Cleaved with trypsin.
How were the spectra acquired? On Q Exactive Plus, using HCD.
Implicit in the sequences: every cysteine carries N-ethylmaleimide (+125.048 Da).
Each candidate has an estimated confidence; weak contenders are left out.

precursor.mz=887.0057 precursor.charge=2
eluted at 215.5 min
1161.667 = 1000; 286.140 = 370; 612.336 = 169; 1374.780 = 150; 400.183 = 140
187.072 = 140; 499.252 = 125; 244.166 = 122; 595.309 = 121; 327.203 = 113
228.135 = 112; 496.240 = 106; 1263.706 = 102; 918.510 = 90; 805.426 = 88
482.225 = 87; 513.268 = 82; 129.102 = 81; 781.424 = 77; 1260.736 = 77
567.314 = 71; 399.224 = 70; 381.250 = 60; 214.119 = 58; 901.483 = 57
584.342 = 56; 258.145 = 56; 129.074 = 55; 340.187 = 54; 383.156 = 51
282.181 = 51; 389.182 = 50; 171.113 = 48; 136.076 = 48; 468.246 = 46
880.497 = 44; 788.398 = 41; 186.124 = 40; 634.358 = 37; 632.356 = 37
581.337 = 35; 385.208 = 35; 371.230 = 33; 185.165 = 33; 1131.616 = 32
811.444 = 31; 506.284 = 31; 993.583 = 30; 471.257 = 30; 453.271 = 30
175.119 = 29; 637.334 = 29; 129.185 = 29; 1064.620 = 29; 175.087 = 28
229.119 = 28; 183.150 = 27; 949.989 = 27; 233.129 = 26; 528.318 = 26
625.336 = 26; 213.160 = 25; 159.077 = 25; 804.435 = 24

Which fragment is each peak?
[(244.166, "y2+ +PK"), (634.358, "y5+ +NYL"), (781.424, "y6+ +F"), (880.497, "y7+ +V"), (993.583, "y8+ +L"), (1064.620, "y9+ +A"), (1161.667, "y10+ +P"), (581.337, "y10++"), (1260.736, "y11+ +V"), (1374.780, "y12+ +N"), (187.072, "b2+ +GE"), (286.140, "b3+ +V"), (399.224, "b4+ +I"), (513.268, "b5+ +N"), (612.336, "b6+ +V"), (129.102, "y1-H2O+"), (496.240, "b5-NH3+"), (595.309, "b6-NH3+"), (159.077, "a2+"), (258.145, "a3+"), (371.230, "a4+"), (584.342, "a6+"), (185.165, "VI-CO internal"), (186.124, "NV-CO internal"), (213.160, "VI internal"), (214.119, "NV internal"), (228.135, "IN internal"), (229.119, "EV internal"), (282.181, "PAL internal"), (327.203, "VIN internal"), (381.250, "VPAL internal"), (528.318, "PALVF internal"), (136.076, "imm Y")]

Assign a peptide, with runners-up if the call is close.
GEVINVPALVFNYLPK (90%)

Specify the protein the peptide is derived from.
TEP1-F (Tep4, M9PDR0), residues 836 to 851; number of other genes with the same peptide: 1.